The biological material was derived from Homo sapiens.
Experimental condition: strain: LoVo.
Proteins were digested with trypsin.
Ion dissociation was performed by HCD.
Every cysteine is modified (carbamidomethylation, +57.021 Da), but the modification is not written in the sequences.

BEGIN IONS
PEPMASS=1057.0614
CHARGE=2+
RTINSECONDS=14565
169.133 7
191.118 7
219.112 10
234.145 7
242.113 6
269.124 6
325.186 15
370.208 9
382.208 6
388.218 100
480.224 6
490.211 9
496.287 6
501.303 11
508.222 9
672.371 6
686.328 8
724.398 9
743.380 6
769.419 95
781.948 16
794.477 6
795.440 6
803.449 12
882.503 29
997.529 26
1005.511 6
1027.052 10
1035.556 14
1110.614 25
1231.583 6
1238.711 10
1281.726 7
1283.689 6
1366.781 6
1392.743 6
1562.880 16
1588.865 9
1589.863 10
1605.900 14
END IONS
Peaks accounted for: 191.118 = a2, 219.112 = b2, 234.145 = y2, 242.113 = internal PGS, 269.124 = internal PGN, 325.186 = internal PVQ, 370.208 = y4-H2O, 382.208 = internal LPGN, 388.218 = y4, 480.224 = a5, 490.211 = b5-H2O, 496.287 = internal PVQK(carb), 501.303 = y5, 508.222 = b5, 672.371 = y7, 686.328 = b7-H2O, 724.398 = internal PVQK(carb)LD, 769.419 = y8, 803.449 = y15++, 882.503 = y9, 997.529 = y10, 1110.614 = y11, 1392.743 = y13-NH3, 1588.865 = y15-NH3, 1589.863 = y15-NH3 isotope, 1605.900 = y15
Likeliest peptide: AFMGTPVQK(carb)LDLPGNLPGSK
Confidence in the match: strong, 95%
Not ruled out: nothing close
Elemental formula: C94H153N25O28S | Calculated mass: 2112.1038 Da | Cleavages seen: 10 of 19 | Protein: Proliferation marker protein Ki-67 (MKI67, P46013) | Protein's organism: Homo sapiens | Measured neutral mass: 2112.108 Da